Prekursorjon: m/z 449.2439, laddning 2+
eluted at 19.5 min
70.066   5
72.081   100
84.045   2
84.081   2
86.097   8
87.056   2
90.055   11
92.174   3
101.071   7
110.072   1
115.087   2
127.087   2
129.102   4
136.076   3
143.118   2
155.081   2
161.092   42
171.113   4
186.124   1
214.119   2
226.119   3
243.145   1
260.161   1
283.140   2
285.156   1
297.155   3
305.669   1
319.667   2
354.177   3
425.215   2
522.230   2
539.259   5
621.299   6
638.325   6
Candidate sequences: {"GPQAANVVAA": "firm, 99%"}
Monoisotopic mass: 896.4716 Da | Precursor error: +1.9 ppm | Intensity explained: 89% | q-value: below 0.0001 | Species: Aliivibrio salmonicida | Precursor neutral mass: 896.473 Da | Order not shown by the fragments: G1-P2
Peak labels: imm V at 72.081, y2 at 161.092, y1 at 90.055, imm Q at 101.071, b7-NH3 at 621.299, b7 at 638.325, imm P at 70.066, b6 at 539.259, int VA at 171.113, int PQ at 226.119, b4 at 354.177, int PQA at 297.155, b6-NH3 at 522.230, int VA-CO at 143.118, a2 at 127.087, b3 at 283.140, b5 at 425.215, int NV at 214.119, imm Q-NH3 at 84.045, imm N at 87.056, b2 at 155.081, y3 at 260.161, int ANV at 285.156, int NV-CO at 186.124

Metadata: The analysed material came from Aliivibrio salmonicida LFI1238. Sample details: strain: LFI1238; medium: minimal medium with 1% beta-chitin as sole carbon source; time: mid-exponential phase. Peptides were generated by digestion with trypsin. Instrument: Q Exactive (fragmentation by HCD).